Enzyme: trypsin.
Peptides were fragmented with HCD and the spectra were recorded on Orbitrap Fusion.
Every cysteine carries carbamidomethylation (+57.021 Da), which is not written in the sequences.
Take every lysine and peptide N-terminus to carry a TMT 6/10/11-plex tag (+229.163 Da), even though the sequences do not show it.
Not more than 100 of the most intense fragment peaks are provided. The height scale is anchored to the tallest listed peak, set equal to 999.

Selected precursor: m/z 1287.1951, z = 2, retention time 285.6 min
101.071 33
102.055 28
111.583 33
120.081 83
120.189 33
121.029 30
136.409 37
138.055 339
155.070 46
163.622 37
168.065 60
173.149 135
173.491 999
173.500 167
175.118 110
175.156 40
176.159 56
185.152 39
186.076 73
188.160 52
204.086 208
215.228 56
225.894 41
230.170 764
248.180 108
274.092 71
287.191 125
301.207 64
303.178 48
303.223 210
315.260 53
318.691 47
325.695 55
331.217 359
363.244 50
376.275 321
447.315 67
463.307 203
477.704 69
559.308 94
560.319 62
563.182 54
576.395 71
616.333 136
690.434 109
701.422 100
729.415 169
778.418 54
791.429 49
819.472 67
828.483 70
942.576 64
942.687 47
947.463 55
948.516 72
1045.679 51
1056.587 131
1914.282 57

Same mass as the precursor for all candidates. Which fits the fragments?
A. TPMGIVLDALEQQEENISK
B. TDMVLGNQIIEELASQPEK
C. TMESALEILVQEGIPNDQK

A, peptide TPMGIVLDALEQQEENISK.

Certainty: firm, 99%
Matched peaks: cleaved tag at 230.170, b1 at 331.217, y1 at 376.275, a1 at 303.223, y2 at 463.307, b5 at 729.415, b4 at 616.333, b8 at 1056.587, y4 at 690.434, a5 at 701.422, b3 at 559.308, y6 at 948.516, y3 at 576.395, b6 at 828.483, y5 at 819.472, imm(Q) at 101.071, imm(E) at 102.055